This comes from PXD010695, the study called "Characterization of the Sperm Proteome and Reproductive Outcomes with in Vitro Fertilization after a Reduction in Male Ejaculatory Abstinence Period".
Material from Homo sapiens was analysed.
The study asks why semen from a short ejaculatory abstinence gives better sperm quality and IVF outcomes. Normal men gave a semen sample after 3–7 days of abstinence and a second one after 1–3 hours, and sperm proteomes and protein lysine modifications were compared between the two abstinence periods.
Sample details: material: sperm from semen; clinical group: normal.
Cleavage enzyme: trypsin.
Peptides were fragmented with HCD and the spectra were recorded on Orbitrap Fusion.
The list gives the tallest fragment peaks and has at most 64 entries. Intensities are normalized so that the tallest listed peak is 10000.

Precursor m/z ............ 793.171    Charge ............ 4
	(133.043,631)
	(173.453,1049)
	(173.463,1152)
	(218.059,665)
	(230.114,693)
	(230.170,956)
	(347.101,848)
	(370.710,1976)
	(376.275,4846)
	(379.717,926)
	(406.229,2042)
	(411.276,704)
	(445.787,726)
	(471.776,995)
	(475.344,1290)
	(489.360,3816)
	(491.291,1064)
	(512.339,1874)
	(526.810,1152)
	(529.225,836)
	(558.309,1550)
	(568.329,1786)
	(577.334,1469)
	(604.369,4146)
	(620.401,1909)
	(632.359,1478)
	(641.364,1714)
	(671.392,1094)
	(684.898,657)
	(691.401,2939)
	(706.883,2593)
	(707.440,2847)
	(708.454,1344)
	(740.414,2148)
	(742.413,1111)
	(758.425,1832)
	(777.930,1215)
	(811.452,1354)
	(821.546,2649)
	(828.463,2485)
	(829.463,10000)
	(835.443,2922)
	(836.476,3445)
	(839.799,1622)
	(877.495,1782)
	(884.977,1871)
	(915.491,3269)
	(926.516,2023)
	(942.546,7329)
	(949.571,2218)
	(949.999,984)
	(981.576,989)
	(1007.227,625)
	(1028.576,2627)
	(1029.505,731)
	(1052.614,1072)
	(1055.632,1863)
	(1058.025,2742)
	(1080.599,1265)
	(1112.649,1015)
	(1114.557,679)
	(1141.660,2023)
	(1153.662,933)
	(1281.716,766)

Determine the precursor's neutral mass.
3168.655 Da, calculated as (m/z − 1.00728) × 4.

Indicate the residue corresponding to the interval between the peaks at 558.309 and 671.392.
The residue mass of leucine or isoleucine (L/I) is 113.084, which matches the gap of 113.083.

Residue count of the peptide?
The peptide is 25 residues long.

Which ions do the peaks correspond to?
m/z 376.275: y1
m/z 604.369: y3
m/z 691.401: y4
m/z 828.463: y5
m/z 915.491: y6
m/z 1028.576: y7
m/z 1141.660: y8
m/z 684.898: y10++
m/z 742.413: y11++
m/z 777.930: y12++
m/z 835.443: y13++
m/z 884.977: y14++
m/z 1029.505: y16++
m/z 1058.025: y17++
m/z 1114.557: y18++
m/z 558.309: b3
m/z 671.392: b4
m/z 758.425: b5
m/z 829.463: b6
m/z 942.546: b7
m/z 1055.632: b8
m/z 1112.649: b9
m/z 740.414: b5-H2O
m/z 811.452: b6-H2O
m/z 218.059: int GC(cam)
m/z 347.101: int GC(cam)E
m/z 133.043: imm C(cam)
m/z 230.170: cleaved tag

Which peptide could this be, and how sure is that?
1) (tmt)-AQELSALLGC(cam)EVDADQVILSHSPMK(tmt) (prob. 99%)